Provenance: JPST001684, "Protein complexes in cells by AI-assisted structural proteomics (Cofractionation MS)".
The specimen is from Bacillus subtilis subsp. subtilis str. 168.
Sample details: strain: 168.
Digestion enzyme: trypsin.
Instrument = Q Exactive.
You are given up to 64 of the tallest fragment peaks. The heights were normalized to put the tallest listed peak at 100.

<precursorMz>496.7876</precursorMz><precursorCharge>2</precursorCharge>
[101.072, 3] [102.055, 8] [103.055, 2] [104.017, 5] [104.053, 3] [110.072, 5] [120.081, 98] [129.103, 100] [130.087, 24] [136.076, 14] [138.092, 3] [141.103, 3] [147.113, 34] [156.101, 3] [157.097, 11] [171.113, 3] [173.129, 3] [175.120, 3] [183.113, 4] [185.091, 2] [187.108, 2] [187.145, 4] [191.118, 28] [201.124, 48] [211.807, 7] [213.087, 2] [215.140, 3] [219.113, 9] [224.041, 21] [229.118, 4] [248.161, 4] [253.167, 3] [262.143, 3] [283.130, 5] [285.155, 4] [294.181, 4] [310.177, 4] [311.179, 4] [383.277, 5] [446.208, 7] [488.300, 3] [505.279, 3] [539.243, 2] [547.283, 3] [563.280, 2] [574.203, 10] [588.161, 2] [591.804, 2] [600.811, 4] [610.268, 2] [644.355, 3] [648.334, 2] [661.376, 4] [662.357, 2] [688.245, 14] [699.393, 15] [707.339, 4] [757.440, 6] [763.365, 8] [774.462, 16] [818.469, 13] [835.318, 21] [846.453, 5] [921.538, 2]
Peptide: AFIRPNFK, high
Formula: C48H73N13O10; Error: +0.3 ppm; Intensity explained: 56%; Organism: Bacillus subtilis; Precursor neutral mass: 991.561 Da; Order not fixed by the main ion series: P5-N6
Assignments: 120.08 imm F, 129.10 y1-H2O, 130.09 y1-NH3, 147.11 y1, 191.12 a2, 219.11 b2, 294.18 y2, 488.30 b4, 505.28 y4, 644.36 y5-NH3, 661.38 y5, 699.39 b6, 757.44 y6-NH3, 774.46 y6, 818.47 a7, 846.45 b7, 921.54 y7